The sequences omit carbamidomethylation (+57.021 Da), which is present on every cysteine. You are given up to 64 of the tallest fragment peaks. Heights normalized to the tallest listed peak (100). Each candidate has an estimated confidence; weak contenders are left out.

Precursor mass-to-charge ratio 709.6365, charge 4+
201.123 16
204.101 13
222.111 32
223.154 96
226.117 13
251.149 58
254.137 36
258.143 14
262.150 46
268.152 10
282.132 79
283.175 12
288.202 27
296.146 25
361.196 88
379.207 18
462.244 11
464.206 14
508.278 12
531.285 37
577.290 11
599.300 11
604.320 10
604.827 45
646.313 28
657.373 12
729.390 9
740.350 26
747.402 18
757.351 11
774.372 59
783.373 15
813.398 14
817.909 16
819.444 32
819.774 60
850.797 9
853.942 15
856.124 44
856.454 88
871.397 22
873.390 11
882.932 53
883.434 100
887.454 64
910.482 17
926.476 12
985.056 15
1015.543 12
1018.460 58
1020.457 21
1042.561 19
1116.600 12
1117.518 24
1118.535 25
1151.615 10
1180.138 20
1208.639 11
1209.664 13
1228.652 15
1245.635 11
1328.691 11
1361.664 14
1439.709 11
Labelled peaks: 288.202 [y2 +LR] | 531.285 [y4 +NE] | 646.313 [y5 +D] | 774.372 [y6 +Q] | 887.454 [y7 +L] | 1015.543 [y8 +K] | 508.278 [y8^2] | 985.056 [y16^2] | 1042.561 [y17^2 +D] | 1151.615 [y19^2 +AF] | 1180.138 [y20^2 +G] | 1228.652 [y21^2 +P] | 819.444 [y21^3] | 251.149 [b2 +HI] | 379.207 [b3 +Q] | 604.320 [b6 +PGA] | 853.942 [b15^2] | 910.482 [b16^2 +L] | 757.351 [y6-NH3] | 361.196 [b3-H2O] | 258.143 [b5-H2O^2] | 223.154 [a2] | 226.117 [internal PGA] | 819.774 [y21^3 iso1]
Best hit: HIQPGAFDTLDRLLELKLQDNELR with an M+1 precursor
Conf.: probable, 90%
Chemical formula: C125H204N36O39 | Theoretical neutral mass: 2833.5086 Da | Residues the ladder does not order: H1-I2, T9-E15, N21-E22, L23-R24

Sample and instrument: The sample was sourced from Homo sapiens. Recorded for this sample: material: urine; method: MStern blot, Q Exactive, 75 min gradient, DDA. The peptides result from digestion with trypsin. Fragment ions were generated by HCD.